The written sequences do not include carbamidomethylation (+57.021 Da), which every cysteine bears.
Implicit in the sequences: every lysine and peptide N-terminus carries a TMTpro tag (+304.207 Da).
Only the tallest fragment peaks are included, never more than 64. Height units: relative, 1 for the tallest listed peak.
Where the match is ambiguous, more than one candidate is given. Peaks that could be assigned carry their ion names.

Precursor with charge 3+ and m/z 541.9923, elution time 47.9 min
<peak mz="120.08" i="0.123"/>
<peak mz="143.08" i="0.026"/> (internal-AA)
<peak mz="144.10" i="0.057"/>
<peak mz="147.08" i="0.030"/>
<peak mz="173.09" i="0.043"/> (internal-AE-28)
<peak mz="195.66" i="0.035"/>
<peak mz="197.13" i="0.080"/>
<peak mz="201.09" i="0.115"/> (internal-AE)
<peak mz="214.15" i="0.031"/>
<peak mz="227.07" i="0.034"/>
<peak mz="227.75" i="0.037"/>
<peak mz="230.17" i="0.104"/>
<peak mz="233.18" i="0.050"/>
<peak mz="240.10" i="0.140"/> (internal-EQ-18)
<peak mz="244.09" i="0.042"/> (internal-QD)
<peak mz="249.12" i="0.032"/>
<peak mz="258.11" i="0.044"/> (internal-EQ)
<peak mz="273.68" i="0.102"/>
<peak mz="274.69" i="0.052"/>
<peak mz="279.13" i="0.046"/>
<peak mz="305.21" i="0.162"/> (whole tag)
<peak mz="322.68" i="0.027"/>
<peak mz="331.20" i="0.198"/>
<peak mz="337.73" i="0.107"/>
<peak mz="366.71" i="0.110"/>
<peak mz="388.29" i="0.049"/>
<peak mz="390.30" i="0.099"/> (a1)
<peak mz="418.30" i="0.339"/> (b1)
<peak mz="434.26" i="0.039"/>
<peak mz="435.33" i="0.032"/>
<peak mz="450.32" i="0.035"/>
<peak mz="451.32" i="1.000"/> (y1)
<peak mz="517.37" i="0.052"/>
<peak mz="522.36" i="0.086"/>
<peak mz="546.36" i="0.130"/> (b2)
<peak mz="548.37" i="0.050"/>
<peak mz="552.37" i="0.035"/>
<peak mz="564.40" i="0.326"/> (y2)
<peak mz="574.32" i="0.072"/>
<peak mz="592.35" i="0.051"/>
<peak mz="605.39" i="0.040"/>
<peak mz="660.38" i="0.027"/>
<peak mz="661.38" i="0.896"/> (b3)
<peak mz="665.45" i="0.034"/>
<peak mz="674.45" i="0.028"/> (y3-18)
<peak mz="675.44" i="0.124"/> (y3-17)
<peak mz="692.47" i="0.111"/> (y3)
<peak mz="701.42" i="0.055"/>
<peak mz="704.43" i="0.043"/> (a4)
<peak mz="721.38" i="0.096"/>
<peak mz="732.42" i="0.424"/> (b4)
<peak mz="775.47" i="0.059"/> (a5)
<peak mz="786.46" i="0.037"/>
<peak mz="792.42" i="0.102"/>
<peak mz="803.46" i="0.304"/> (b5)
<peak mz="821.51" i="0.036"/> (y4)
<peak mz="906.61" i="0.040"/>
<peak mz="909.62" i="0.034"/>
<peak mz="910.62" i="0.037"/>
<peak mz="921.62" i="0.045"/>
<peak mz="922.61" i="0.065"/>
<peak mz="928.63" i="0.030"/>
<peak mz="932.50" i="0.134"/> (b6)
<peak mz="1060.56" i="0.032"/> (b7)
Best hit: LQDAAEQLK
Probability correct: 99%
Lower-ranked matches: none in contention
Mods: only the fixed ones
Calculated monoisotopic mass: 1622.9489 Da
Explained intensity: 66%
Cleavages seen: 8 of 8
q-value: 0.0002
From protein: Formin-binding protein 4 (FNBP4, Q8N3X1)
Protein positions: 582-590
Order taken from the database: none

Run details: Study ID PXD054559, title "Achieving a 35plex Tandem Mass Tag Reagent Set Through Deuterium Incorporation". Sampled organism(s): Homo sapiens. Sample details: material: cells. Proteins were subjected to digestion with trypsin. Tandem mass spectra were obtained by HCD.